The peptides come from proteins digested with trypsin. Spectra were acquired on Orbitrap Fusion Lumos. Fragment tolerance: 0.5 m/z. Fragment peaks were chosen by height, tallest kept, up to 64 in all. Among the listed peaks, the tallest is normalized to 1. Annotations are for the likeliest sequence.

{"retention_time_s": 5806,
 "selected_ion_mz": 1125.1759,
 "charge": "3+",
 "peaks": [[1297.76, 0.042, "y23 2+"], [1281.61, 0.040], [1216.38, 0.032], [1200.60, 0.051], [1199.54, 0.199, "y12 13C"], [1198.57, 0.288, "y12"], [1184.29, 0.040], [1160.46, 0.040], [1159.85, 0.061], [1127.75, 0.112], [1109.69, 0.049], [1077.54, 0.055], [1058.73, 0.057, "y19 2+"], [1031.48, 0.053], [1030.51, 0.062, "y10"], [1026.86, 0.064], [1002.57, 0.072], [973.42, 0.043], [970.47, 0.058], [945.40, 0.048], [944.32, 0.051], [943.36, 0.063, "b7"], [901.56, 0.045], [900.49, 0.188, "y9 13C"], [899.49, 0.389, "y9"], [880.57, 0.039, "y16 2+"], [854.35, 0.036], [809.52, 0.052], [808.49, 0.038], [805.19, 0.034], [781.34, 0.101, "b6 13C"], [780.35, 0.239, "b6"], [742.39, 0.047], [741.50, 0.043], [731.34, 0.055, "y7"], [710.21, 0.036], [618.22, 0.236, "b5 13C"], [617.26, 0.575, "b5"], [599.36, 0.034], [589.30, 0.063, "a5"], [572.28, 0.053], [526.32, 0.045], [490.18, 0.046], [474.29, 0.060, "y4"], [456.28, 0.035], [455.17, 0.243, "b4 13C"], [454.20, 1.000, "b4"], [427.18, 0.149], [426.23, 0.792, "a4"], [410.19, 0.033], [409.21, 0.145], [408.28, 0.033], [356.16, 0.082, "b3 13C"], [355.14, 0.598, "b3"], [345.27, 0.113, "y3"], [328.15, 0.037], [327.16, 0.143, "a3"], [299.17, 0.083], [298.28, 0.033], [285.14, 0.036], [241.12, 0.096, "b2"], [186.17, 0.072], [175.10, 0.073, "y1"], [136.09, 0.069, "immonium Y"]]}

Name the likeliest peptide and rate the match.
(-17.03)-QENVYYYITTLNENYHM(+15.99)PAMPAGAEEGIR
How sure: confident

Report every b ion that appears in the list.
b2, b3, b4, b5, b6 and b7.

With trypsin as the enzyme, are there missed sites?
Zero missed sites.

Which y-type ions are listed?
y1, y3, y4, y7, y9, y10, y12, y16, y19 and y23.

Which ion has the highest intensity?
m/z 454.20 is b4: the first 4 residues (QENV), charge 1+.